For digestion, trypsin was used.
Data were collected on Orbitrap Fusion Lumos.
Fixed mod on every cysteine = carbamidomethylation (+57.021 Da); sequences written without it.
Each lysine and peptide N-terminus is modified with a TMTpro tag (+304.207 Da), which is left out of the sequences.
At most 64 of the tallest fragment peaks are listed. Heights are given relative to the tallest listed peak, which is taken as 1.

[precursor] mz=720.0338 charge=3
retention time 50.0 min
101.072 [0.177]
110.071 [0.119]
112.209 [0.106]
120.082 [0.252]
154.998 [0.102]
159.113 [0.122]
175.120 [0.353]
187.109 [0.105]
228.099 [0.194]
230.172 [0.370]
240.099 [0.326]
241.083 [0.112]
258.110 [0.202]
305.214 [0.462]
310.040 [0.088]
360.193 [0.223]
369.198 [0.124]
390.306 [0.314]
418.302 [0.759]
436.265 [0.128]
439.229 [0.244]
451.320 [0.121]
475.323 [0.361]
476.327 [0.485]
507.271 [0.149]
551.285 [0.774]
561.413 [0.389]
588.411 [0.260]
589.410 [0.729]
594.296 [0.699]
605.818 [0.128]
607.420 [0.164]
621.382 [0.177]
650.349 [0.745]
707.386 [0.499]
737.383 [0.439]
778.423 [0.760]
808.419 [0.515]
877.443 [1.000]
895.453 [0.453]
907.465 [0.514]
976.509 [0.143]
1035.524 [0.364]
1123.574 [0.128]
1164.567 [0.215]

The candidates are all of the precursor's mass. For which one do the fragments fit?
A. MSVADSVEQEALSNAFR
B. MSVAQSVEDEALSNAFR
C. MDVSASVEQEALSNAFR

C

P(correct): 99%
Fragment matches:
ion	m/z
immonium Q	101.072
immonium F	120.082
internal VS-CO	159.113
y1	175.120
internal VS	187.109
internal EQ-H2O	240.099
internal EQ	258.110
cleaved tag	305.214
y4	507.271
b2	551.285
y5	594.296
b3	650.349
y6	707.386
b4	737.383
y7	778.423
b5	808.419
b6-H2O	877.443
b6	895.453
y8	907.465
b7-H2O	976.509
y9	1035.524
b8	1123.574
y10	1164.567